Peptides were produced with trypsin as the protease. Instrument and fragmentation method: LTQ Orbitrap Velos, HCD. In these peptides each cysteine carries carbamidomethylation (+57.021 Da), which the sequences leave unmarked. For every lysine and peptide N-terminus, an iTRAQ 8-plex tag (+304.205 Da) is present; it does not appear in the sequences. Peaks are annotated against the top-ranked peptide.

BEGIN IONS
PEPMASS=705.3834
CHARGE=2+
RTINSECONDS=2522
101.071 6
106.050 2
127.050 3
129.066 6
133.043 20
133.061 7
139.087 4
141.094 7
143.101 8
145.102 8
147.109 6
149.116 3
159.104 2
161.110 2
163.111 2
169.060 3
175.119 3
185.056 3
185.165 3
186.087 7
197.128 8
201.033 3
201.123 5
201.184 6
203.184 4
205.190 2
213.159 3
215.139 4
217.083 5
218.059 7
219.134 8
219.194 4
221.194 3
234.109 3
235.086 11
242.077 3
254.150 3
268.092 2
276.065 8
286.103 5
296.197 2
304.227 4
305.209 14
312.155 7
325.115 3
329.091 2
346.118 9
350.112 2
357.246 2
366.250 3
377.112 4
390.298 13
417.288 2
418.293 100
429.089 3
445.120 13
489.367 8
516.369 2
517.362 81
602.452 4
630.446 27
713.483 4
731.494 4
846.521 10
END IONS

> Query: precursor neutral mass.
It comes to 1408.752 Da, via (m/z − 1.00728) × 2.

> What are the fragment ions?
y1 +S	106.05
y2 +L	219.13
b1 +I	418.29
b2 +V	517.36
b3 +I	630.45
b4 +T	731.49
b5 +D	846.52
y2-H2O	201.12
b4-H2O	713.48
a1	390.30
a2	489.37
a3	602.45
int VI-CO	185.17
int GQ	186.09
int IT-H2O	197.13
int VI	213.16
int IT	215.14
int TD	217.08
int CG	218.06
int DC	276.07
int CGQ	346.12
int TDC	377.11
immonium Q	101.07
immonium C(cam)	133.04
tag ion	305.21

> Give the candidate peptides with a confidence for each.
IVITDCGQLS
Confidence: confident

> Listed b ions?
b1, b2, b3, b4 and b5.

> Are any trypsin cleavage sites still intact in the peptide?
Zero.

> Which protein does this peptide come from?
Peptidyl-prolyl cis-trans isomerase F, mitochondrial (Ppif, P29117, Rattus norvegicus), residues 197 to 206.

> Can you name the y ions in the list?
y1 and y2.